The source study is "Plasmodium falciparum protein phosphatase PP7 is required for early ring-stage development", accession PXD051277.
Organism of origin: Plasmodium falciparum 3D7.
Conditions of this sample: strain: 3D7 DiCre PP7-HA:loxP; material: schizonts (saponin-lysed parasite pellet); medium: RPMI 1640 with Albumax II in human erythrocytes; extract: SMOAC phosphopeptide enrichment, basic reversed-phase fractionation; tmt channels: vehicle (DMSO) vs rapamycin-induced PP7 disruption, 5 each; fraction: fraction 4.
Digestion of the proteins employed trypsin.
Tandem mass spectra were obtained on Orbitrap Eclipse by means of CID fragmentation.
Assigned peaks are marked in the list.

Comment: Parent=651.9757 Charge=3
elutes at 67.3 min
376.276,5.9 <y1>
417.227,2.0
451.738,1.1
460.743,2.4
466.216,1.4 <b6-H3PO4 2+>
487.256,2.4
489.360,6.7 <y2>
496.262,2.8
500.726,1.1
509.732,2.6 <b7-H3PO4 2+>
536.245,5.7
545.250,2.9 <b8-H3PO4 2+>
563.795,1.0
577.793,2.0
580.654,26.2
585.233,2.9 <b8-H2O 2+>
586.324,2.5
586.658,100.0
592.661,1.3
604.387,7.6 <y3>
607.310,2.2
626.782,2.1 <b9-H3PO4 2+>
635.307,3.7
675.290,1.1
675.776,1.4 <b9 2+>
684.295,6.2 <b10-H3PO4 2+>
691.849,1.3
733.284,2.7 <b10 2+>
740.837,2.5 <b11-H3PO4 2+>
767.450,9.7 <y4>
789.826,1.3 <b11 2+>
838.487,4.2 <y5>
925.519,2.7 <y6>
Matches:
* [+229.1629]-TQVS[+79.9663]S[+79.9663]HSAYDLK[+229.1629], probability 55%
* [+229.1629]-T[+79.9663]QVSS[+79.9663]HSAYDLK[+229.1629], probability 25%
* [+229.1629]-T[+79.9663]QVS[+79.9663]SHSAYDLK[+229.1629], probability 20%
From protein: Trophozoite stage antigen (PF3D7_0318700, Q9NDU5); Measured neutral mass: 1952.905 Da